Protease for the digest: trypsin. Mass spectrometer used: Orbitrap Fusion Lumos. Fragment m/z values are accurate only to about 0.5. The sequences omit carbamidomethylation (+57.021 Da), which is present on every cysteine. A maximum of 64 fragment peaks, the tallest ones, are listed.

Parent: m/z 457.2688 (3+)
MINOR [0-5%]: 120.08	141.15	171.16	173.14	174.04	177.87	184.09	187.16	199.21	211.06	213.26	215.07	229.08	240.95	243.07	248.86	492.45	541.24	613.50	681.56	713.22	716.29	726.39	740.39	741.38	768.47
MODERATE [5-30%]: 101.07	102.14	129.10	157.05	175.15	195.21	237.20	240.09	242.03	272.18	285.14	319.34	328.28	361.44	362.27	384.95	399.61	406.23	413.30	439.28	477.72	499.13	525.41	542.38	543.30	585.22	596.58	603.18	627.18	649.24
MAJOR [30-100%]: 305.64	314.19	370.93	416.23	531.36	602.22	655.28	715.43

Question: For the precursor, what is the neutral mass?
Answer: Neutral mass = 3 × (m/z − 1.00728) = 1368.785 Da.

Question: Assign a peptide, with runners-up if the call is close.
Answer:
* RKQELLADIQR, 99%

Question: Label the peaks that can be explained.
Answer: 129.10 = a1+; 157.05 = y1-H2O+; 175.15 = y1+; 285.14 = b2+ or y2-H2O+; 319.34 = b5-H2O++ or b8+++; 328.28 = b5++; 384.95 = b6++; 413.30 = b3+; 416.23 = y3+; 477.72 = b8++; 525.41 = b9-H2O++ or b4-NH3+; 531.36 = y4+; 542.38 = b4+; 602.22 = y5+; 603.18 = y5+ 13C; 655.28 = b5+; 715.43 = y6+; 716.29 = y6+ 13C; 768.47 = b6+

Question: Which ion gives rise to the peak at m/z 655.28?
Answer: Assignment for m/z 655.28: b5+, i.e. the first 5 residues (RKQEL), charge 1+.

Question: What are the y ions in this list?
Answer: y1, y3, y4, y5 and y6.

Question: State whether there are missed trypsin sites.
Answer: 2; cleavage was missed after R1 and K2.